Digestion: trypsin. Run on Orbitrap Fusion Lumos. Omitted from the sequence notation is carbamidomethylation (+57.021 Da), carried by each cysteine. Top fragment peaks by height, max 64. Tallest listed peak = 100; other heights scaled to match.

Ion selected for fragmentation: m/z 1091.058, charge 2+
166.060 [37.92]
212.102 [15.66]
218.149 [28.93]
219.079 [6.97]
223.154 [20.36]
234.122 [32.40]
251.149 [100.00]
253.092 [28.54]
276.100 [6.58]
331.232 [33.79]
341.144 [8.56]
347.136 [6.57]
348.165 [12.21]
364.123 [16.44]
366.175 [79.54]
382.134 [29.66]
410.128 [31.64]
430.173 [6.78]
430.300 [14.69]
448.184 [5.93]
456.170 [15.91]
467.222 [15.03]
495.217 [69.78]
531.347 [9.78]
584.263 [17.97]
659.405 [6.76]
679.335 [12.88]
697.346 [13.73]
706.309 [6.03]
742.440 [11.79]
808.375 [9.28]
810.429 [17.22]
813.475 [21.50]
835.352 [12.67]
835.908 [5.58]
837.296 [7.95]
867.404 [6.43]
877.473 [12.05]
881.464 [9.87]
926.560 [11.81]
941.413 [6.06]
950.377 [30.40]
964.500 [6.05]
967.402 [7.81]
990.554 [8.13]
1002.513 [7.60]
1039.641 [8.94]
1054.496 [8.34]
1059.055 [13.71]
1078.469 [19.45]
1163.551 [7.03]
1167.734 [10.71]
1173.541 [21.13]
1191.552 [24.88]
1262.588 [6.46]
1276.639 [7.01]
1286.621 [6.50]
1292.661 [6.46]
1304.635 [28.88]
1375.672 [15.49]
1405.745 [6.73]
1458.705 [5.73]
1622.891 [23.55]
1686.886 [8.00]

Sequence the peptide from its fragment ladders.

The precursor m/z of 1091.058 at charge 2+ translates to a neutral mass of 2180.101 Da.

y ladder (C-terminus first), start = water + proton (19.018):
y2 218.149: +199.131 = possibly A + K
y3 331.232: +113.083 = L/I
y4 430.300: +99.068 = V
y5 531.347: +101.047 = T
y6 659.405: +128.058 = Q
y8 877.473: +218.068 = possibly A + M(+15.99), or M + S
y9 990.554: +113.081 = L/I
y 1686.886: +696.332 = a gap (residues unknown)
Last y ion to whole peptide (MH+): 494.22 = a gap (residues unknown)

From the N-terminus, the b series, with one proton (1.007) as its origin:
b2 251.149: +250.142 = possibly H + L/I
b3 366.175: +115.026 = D
b4 495.217: +129.042 = E
b6 706.309: +211.092 = possibly N + P
b7 835.352: +129.043 = E
b8 950.377: +115.025 = D
b9 1078.469: +128.092 = K
b10 1191.552: +113.083 = L/I
b11 1304.635: +113.083 = L/I
b12 1375.672: +71.037 = A

Across the two ladders, b 1375.672 to the complement of y 659.405: 147.04 = M(+15.99)

So far the sequence reads [gap 250.142]DE[gap 211.092]EDKLLAM[Oxidation]QTVL[gap 199.131], with masses in place of the unread parts. Mass does not tell L from I, so L stands for either.

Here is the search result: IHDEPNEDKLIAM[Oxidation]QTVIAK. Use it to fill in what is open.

The gap of 250.142 is IH, calculated 250.143.
The gap of 211.092 is PN, calculated 211.096.
The gap of 199.131 is AK, calculated 199.132.
Calculated mass 2180.115 Da; observed 2180.101 Da.

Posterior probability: 99%
Peaks accounted for: 212.102 (internal PN) | 218.149 (y(2)) | 219.079 (internal AM[Oxidation]) | 223.154 (a(2)) | 251.149 (b(2)) | 253.092 (internal HD) | 276.100 (internal M[Oxidation]Q) | 331.232 (y(3)) | 341.144 (internal EPN) | 347.136 (internal AM[Oxidation]Q) | 348.165 (b(3)-H2O) | 364.123 (internal HDE-H2O) | 366.175 (b(3)) | 382.134 (internal HDE) | 430.300 (y(4)) | 448.184 (internal AM[Oxidation]QT) | 456.170 (internal DEPN) | 467.222 (a(4)) | 495.217 (b(4)) | 531.347 (y(5)) | 584.263 (internal PNEDK) | 659.405 (y(6)) | 679.335 (b(12)-H2O++) | 697.346 (internal PNEDKL) | 706.309 (b(6)) | 742.440 (y(7)-CH4SO) | 813.475 (y(8)-CH4SO) | 835.352 (b(7)) | 867.404 (b(15)-H2O++) | 877.473 (y(8)) | 926.560 (y(9)-CH4SO) | 950.377 (b(8)) | 990.554 (y(9)) | 1039.641 (y(10)-CH4SO) | 1059.055 (precursor-CH4SO++) | 1078.469 (b(9)) | 1167.734 (y(11)-CH4SO) | 1173.541 (b(10)-H2O) | 1191.552 (b(10)) | 1276.639 (a(11)) | 1286.621 (b(11)-H2O) | 1304.635 (b(11)) | 1375.672 (b(12)) | 1458.705 (b(13)-CH4SO) | 1622.891 (y(15)-CH4SO) | 1686.886 (y(15))